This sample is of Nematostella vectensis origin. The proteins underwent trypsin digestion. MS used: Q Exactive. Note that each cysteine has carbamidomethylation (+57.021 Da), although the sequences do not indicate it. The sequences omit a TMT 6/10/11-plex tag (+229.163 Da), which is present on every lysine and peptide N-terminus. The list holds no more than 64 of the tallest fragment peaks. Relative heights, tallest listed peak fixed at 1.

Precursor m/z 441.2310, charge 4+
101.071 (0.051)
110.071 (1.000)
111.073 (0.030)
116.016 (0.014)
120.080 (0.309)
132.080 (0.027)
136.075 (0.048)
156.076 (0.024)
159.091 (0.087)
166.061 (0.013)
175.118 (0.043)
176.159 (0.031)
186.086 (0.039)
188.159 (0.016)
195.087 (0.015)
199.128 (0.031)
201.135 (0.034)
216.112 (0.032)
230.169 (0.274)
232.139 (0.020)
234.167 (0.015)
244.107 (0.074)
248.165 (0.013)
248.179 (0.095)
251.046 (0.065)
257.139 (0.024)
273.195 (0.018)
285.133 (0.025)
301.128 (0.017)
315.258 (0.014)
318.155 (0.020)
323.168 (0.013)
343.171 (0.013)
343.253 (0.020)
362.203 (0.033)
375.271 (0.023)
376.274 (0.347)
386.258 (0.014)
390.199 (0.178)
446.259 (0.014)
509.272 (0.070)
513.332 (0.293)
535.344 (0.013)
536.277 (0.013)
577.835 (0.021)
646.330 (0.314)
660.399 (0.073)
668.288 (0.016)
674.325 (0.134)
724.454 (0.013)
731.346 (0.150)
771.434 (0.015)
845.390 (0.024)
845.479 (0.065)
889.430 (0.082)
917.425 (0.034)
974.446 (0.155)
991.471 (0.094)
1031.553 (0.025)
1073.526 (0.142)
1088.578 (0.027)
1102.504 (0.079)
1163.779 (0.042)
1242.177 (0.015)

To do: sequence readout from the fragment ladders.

The precursor appears at m/z 441.2310 with charge 4+; its neutral mass is 1760.895 Da.

y ions, from the C-terminus, starting at water plus a proton (19.018):
y1 376.274: +357.256 = K(+229.16)
y2 513.332: +137.058 = H
y3 660.399: +147.067 = F
y5 845.479: +185.080 = perhaps A + N, or G + Q (order unknown)
y6 1031.553: +186.074 = W
y7 1088.578: +57.025 = G
MH+ minus the last y ion: 673.32 = a stretch of undetermined residues

b series (read from the N-terminus; start 1.007, a proton):
b1 390.199: +389.192 = C(+57.02) with the terminal +229.16
b3 674.325: +284.126 = perhaps F + H (order unknown)
b4 731.346: +57.021 = G
b5 917.425: +186.079 = W
b6 974.446: +57.021 = G
b7 1102.504: +128.058 = Q
Final b -> MH+ less water: 641.39 = a stretch of undetermined residues

Reading, N- to C-terminus: C(284.126 Da)GWGQFHK (unresolved stretches are given as masses).

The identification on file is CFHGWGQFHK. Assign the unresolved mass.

Gap 284.126 -> FH (284.127)
Whole peptide: calculated 1760.898 Da, measured 1760.895.

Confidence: very high, 99%
Fragment matches: immonium Q 101.071 | immonium H 110.071 | immonium H M+1 111.073 | immonium F 120.080 | immonium W 159.091 | internal-GQ 186.086 | internal-HG 195.087 | internal-GW-CO 216.112 | cleaved tag 230.169 | internal-GW 244.107 | internal-FH-CO 257.139 | internal-FH 285.133 | internal-GWG 301.128 | a1 362.203 | y1 376.274 | b1 390.199 | a2 509.272 | y2 513.332 | y7-NH3++ 536.277 | a3 646.330 | y3 660.399 | b3 674.325 | b4 731.346 | y4-NH3 771.434 | y5 845.479 | a5 889.430 | b5 917.425 | b6 974.446 | y6 1031.553 | y7 1088.578 | b7 1102.504